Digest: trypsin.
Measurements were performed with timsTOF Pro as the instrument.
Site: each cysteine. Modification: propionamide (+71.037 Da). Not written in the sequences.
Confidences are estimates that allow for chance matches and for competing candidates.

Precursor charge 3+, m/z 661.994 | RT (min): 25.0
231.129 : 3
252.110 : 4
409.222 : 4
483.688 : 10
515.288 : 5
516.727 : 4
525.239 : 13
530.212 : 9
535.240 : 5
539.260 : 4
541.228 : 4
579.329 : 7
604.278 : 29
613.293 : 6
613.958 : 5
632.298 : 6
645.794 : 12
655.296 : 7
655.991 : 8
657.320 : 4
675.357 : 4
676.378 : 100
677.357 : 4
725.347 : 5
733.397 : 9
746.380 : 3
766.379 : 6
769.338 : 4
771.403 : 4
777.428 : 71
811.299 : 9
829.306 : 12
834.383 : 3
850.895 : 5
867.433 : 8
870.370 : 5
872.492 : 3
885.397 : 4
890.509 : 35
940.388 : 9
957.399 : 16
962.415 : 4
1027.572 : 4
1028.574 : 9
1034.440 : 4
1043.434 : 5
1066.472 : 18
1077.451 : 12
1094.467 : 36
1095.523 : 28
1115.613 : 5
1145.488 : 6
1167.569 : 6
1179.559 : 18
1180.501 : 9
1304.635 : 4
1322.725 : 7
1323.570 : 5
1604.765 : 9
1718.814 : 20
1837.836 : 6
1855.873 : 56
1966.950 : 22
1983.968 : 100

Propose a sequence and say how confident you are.
- KHNNCMASHLTPAVYAR - almost certain, 99%

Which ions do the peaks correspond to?
internal HN (252.110); y3 (409.222); y5 (579.329); b10^2 (604.278); b11-H2O^2 (645.794); precursor-H2O^3 (655.991); y6 (676.378); y7 (777.428); y15-H2O^2 (850.895); b7 (870.370); y8-H2O (872.492); y8 (890.509); b8-NH3 (940.388); b8 (957.399); y9 (1027.572); a9 (1066.472); b9-NH3 (1077.451); b9 (1094.467); y14 (1604.765); y15 (1718.814); y16-H2O (1837.836); y16 (1855.873); precursor (1983.968)

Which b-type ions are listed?
b7, b8, b9 and b10.

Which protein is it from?
Creatine kinase U-type, mitochondrial (CKMT1A, P12532), residues 58 to 74.